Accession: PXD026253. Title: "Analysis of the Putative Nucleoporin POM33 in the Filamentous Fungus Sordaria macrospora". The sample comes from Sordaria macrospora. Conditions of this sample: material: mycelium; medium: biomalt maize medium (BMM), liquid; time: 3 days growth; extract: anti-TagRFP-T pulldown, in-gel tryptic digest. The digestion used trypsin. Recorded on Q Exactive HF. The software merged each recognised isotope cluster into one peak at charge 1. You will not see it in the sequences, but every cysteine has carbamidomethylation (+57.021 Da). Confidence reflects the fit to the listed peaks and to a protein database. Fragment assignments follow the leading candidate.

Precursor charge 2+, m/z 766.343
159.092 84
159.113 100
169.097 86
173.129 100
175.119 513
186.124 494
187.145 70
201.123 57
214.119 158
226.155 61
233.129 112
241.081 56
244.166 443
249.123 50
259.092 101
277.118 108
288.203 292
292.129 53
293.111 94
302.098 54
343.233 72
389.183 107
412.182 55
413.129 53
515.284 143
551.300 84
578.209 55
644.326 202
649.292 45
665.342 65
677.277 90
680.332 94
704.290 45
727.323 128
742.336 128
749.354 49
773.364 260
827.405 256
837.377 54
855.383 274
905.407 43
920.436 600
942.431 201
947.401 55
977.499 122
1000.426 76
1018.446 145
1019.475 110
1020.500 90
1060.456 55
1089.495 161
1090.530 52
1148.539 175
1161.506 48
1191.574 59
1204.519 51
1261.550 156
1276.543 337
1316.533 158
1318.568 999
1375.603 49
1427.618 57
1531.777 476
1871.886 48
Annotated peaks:
y1 +R 175.119
y4 +TFQ 551.300
y5 +E 680.332
y6 +F 827.405
y7 +D 942.431
y8 +F 1089.495
y9 +D 1204.519
y10 +G 1261.550
y11 +G 1318.568
b2 +NV 214.119
a2 186.124
Best match: NVGGDFDFETFQR
Assignment confidence: 99%
Modifications: none | Formula: C68H94N18O23 | Backbone bonds with an ion: 9 of 12 | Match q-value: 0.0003 | Stretches of unproven order: N1-V2, T10-Q12